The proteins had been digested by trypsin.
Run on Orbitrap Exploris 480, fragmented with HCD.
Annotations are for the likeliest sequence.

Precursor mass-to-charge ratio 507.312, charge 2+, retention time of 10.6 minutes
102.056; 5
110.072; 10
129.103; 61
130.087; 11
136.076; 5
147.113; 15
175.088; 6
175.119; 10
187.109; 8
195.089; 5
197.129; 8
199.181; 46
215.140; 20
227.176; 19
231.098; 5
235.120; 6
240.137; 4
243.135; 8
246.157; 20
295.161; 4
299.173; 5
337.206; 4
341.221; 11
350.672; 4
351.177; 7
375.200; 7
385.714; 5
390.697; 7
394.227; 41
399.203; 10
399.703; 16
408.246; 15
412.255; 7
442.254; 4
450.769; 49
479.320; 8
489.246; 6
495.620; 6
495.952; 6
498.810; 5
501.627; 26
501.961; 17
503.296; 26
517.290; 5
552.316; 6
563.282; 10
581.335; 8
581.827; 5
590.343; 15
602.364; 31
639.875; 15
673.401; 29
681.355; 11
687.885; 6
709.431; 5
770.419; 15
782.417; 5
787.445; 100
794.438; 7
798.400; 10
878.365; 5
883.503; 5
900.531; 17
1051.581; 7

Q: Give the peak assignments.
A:
m/z 787.445: y7
m/z 450.769: y8^2
m/z 199.181: a2
m/z 394.227: y7^2
m/z 602.364: y5
m/z 673.401: y6
m/z 503.296: y4
m/z 246.157: y2
m/z 227.176: b2
m/z 900.531: y8
m/z 770.419: y7-NH3
m/z 341.221: b3
m/z 175.119: y1
m/z 375.200: y3
m/z 412.255: b4
m/z 102.056: imm. E
m/z 385.714: y7-NH3^2
m/z 299.173: LNA internal
m/z 883.503: y8-NH3
m/z 337.206: y6^2
m/z 442.254: y8-NH3^2

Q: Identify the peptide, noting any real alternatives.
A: ILNAVKEAR, 99%

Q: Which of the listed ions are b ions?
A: b2, b3 and b4.

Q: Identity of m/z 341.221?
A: The peak at m/z 341.221 is the ion b3, which here means the first 3 residues (ILN), charge 1+.

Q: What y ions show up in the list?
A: y1, y2, y3, y4, y5, y6, y7 and y8.